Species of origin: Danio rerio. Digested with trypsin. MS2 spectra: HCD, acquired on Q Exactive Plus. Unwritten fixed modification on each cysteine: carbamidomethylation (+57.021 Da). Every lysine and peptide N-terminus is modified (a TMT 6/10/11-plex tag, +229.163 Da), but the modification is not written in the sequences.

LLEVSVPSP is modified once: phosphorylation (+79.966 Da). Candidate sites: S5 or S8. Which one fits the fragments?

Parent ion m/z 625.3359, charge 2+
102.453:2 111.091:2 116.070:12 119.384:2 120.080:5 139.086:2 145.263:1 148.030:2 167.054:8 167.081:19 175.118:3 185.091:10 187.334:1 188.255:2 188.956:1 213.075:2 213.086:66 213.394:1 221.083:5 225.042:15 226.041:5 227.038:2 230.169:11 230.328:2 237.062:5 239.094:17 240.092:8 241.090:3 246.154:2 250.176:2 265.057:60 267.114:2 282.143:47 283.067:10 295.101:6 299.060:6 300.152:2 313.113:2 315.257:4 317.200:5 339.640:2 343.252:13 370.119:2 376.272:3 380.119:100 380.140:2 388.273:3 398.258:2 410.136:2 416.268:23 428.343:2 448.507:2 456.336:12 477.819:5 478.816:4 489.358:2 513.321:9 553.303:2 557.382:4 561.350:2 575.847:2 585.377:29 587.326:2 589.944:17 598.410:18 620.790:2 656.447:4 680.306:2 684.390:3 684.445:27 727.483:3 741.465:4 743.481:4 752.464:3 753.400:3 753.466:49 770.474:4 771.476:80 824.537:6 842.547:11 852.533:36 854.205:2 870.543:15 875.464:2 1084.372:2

The peptide is LLEVSVPS(ph)P; the site is S8. On the basis of y3 at 380.119, b5 at 771.476 and b6 at 870.543, the site that fits is S8, not S5.

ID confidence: firm, 99%
Peak assignments:
116.070  y1
185.091  y2-H3PO4
230.169  intact tag
265.057  y2-H2O
282.143  y3-H3PO4
283.067  y2
315.257  a1
343.252  b1
380.119  y3
428.343  a2
456.336  b2
557.382  a3
585.377  b3
656.447  a4
684.445  b4
743.481  a5
753.466  b5-H2O
771.476  b5
842.547  a6
852.533  b6-H2O
870.543  b6